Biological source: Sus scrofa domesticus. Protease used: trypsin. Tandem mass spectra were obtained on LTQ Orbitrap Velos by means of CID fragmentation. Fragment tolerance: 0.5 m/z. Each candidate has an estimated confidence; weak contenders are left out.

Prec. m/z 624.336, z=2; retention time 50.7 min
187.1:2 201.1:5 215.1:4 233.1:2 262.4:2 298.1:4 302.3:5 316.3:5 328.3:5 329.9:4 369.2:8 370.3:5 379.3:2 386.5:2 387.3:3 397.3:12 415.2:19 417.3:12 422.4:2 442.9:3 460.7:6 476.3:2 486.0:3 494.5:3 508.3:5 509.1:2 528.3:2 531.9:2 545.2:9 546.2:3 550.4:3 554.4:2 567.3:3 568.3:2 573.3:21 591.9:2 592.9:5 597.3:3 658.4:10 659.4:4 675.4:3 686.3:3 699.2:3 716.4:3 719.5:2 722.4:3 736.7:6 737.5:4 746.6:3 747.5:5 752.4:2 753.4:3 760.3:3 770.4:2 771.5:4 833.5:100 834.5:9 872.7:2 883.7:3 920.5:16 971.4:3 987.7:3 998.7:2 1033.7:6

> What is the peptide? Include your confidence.
VDLSPYPTISR
Confidence: 99%

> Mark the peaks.
* 187.1 = a2
* 215.1 = b2
* 328.3 = b3
* 387.3 = a4
* 397.3 = b4-H2O
* 415.2 = b4
* 417.3 = y7 2+
* 476.3 = y4
* 573.3 = y5
* 675.4 = b6
* 833.5 = y7
* 834.5 = y7 isotope
* 920.5 = y8
* 1033.7 = y9

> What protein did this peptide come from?
maleylacetoacetate isomerase (GSTZ1, A0A8D1MYG3), residues 209 to 219 (shared; other genes: 8).

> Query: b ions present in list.
b2, b3, b4 and b6.